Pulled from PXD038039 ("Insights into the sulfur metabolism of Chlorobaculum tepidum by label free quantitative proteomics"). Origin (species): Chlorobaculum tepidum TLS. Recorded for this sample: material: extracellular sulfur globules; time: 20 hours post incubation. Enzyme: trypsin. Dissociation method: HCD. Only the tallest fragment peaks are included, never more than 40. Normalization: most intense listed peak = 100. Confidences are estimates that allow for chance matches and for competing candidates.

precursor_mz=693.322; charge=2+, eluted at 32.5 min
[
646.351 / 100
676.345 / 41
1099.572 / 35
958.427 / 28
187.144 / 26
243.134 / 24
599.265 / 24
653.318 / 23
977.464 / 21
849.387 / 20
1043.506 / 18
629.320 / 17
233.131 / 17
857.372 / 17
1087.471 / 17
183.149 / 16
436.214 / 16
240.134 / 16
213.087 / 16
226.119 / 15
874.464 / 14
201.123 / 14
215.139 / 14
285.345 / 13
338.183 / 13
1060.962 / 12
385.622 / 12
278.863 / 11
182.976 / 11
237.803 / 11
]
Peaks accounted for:
mz,ion
338.183,y2
599.265,y9-H2O²⁺
676.345,y5-H2O
857.372,y6
958.427,y7
1087.471,y8
Call: GIQETM(diox)QDLYR
ID confidence: 40%